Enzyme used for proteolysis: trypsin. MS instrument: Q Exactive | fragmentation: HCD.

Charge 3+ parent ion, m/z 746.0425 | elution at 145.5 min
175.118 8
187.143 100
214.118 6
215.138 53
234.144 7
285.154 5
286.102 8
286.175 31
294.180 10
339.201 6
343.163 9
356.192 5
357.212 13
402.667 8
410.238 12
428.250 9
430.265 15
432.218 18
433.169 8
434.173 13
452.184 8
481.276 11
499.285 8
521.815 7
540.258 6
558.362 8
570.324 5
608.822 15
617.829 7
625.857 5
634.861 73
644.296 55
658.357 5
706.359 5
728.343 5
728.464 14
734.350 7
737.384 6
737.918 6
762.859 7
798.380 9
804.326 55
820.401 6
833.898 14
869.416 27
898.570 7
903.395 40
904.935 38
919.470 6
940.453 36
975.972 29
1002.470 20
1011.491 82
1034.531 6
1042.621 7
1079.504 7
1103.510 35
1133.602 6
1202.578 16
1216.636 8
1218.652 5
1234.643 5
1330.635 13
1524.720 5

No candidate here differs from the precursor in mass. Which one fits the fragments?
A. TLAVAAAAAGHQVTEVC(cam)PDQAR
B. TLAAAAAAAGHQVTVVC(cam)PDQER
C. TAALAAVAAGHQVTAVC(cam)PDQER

Which one? B, TLAAAAAAAGHQVTVVC(cam)PDQER. The number of matched b and y ions is 5 for A, 30 for B and 12 for C.

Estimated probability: 99%
Fragment assignments: y(1) (175.118); y(3) (432.218); y(5) (644.296); y(6) (804.326); y(6)(2+) (402.667); y(7) (903.395); y(8) (1002.470); y(9) (1103.510); y(10) (1202.578); y(11) (1330.635); y(12)(2+) (734.350); y(13) (1524.720); y(13)(2+) (762.859); y(14)(2+) (798.380); y(15)(2+) (833.898); y(16)(2+) (869.416); y(17)(2+) (904.935); y(18)(2+) (940.453); y(19)(2+) (975.972); y(20)(2+) (1011.491); b(2) (215.138); b(3) (286.175); b(4) (357.212); b(5) (428.250); b(6) (499.285); b(7) (570.324); b(12) (1034.531); b(13) (1133.602); b(14) (1234.643); b(14)(2+) (617.829); b(4)-H2O (339.201); b(5)-H2O (410.238); b(6)-H2O (481.276); b(14)-H2O (1216.636); b(14)-H2O(2+) (608.822); b(15)-H2O(2+) (658.357); a(2) (187.143); AAA internal (214.118); AAAA internal (285.154)